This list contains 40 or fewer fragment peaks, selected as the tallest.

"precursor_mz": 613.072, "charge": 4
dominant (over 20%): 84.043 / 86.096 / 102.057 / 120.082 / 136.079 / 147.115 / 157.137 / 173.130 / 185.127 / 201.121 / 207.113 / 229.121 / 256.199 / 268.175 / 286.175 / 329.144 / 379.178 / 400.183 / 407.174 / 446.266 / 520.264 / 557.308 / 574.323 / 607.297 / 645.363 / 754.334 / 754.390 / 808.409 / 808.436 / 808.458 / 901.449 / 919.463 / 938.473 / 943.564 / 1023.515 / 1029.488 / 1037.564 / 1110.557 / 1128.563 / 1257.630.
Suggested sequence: AITVFSPDGHLFQVEYAQEAVK, probability 90%
Modifications: none
Elemental formula: C113H169N27O34
Calculated mass: 2448.2325 Da
Cleavages seen: 7 of 21
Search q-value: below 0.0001
Annotated peaks: y1 = 147.115; y4 = 446.266; y5 = 574.323; y6 = 645.363; y7 = 808.409; b2 = 185.127; b3 = 286.175; b17^2+ = 938.473; y8-H2O = 919.463; a2 = 157.137; int AQEA = 400.183; imm. L/I = 86.096; imm. E = 102.057; imm. F = 120.082; imm. Y = 136.079

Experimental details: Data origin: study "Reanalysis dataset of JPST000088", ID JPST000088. Taxonomy: Homo sapiens. Enzyme: trypsin. Analysis was carried out on TripleTOF 5600.